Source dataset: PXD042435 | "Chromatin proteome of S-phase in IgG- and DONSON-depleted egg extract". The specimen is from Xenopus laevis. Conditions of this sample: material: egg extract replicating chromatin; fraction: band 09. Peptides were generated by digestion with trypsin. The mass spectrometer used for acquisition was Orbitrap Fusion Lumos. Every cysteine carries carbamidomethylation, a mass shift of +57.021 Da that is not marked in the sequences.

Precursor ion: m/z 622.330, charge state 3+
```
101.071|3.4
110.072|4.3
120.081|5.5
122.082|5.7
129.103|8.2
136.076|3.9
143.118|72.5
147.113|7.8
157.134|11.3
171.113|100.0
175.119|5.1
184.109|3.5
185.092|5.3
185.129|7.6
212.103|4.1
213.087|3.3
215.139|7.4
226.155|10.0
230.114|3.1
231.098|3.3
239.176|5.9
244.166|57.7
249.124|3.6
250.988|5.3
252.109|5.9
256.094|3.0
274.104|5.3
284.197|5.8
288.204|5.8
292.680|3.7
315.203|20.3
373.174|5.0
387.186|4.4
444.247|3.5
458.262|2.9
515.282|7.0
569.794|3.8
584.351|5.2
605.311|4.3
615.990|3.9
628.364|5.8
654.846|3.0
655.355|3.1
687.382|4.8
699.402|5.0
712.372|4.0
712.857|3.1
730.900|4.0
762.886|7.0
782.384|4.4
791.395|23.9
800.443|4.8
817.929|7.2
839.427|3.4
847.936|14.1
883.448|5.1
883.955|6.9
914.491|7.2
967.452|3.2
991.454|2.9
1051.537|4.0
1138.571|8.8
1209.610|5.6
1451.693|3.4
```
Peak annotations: {"147.11": "y1 +K", "244.17": "y2 +P", "315.20": "y3 +A", "444.25": "y4 +E", "515.28": "y5 +A", "628.36": "y6 +L", "699.40": "y7 +A", "800.44": "y8 +T", "914.49": "y9 +N", "1051.54": "y10 +H", "1138.57": "y11 +S", "569.79": "y11^2", "1209.61": "y12 +A", "605.31": "y12^2", "654.85": "y13^2 +V", "712.37": "y14^2 +D", "762.89": "y15^2 +T", "791.40": "y16^2 +G", "847.94": "y17^2 +L", "883.45": "y18^2 +A", "171.11": "b2 +VA", "284.20": "b3 +L", "129.10": "y1-18", "226.16": "y2-18", "782.38": "y16-18^2", "839.43": "y17-17^2", "143.12": "a2", "157.13": "internal AL-28", "185.13": "internal AL", "252.11": "internal HN", "256.09": "internal GTD-18", "274.10": "internal GTD", "373.17": "internal GTDV", "387.19": "internal LGTD", "110.07": "imm. H", "883.96": "y18^2+i"}
Call: VALGTDVASHNTALAEAPK [secure, 99%]
Modifications: none
Chemical formula: C80H133N23O28
Theoretical neutral mass: 1863.9690 Da
Cleavages seen: 18 of 18
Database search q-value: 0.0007
From protein: Aurora kinase B-B (aurkb-b, Q6GPL3)
Position in protein: 74-92
Precursor neutral mass: 1863.968 Da
Order taken from the database: none